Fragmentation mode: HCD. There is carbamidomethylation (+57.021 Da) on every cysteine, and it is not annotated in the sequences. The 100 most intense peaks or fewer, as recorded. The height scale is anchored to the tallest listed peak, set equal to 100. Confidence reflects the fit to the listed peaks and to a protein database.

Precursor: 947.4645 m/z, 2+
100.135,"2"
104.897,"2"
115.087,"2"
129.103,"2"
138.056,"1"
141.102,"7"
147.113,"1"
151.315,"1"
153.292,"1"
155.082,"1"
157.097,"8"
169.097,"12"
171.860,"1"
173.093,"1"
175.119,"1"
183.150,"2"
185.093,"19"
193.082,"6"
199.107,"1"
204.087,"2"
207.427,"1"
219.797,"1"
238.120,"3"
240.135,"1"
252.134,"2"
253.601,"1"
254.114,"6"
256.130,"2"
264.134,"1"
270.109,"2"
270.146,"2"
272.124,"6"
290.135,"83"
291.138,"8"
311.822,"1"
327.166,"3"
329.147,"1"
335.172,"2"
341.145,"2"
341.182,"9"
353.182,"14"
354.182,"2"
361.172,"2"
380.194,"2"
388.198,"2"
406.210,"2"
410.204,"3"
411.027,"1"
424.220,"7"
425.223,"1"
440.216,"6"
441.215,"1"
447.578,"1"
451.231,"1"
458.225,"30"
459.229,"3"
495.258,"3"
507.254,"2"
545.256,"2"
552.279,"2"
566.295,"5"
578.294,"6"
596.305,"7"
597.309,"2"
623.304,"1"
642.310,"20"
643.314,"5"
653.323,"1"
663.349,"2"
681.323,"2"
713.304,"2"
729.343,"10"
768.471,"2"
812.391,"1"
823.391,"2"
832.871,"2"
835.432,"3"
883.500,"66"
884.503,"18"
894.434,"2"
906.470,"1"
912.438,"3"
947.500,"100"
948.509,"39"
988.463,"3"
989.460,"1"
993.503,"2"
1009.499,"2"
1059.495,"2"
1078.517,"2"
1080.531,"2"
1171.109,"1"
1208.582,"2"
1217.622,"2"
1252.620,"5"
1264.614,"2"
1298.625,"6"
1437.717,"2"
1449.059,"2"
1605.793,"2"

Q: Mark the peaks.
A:
mz,ion
193.082,y_2 +SS
290.135,y_3 +P
361.172,y_4 +A
458.225,y_5 +P
545.256,y_6 +S
642.310,y_7 +P
729.343,y_8 +S
988.463,y_11 +SAT
1059.495,y_12 +A
1298.625,y_15 +PAA
173.093,b_2 +AT
270.146,b_3 +P
341.182,b_4 +A
596.305,b_7 +PSA
835.432,b_10 +PAA
906.470,b_11 +A
993.503,b_12 +S
1252.620,b_15 +ATS
272.124,y_3-H2O
440.216,y_5-H2O
155.082,b_2-H2O
252.134,b_3-H2O
507.254,b_6-H2O
578.294,b_7-H2O
141.102,internal PA-CO
157.097,internal PS-CO
169.097,internal PA
185.093,internal PS
199.107,internal TP
238.120,internal APS-H2O
240.135,internal APA
256.130,internal APS
327.166,internal APSA
353.182,internal PAPS
424.220,internal PAPSA
495.258,internal PSAPAA
291.138,y_3+i
425.223,internal PAPSA+i
441.215,y_5-H2O+i
459.229,y_5+i
597.309,b_7+i
643.314,y_7+i
989.460,y_11+i

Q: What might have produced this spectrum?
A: ATPAPSAPAAASATSPSPAPSS
Estimated confidence: 99%
Other possibilities: -

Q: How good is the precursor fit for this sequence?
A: Calc. m/z 947.4631, error +1.5 ppm.

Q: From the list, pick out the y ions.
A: y2, y3, y4, y5, y6, y7, y8, y11, y12 and y15.

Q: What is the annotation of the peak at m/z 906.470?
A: The ion observed at m/z 906.470 is b_11. It represents the first 11 residues (ATPAPSAPAAA), charge 1+.

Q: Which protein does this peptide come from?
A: Proteasomal ubiquitin receptor ADRM1 (ADRM1, Q16186), residues 227 to 248.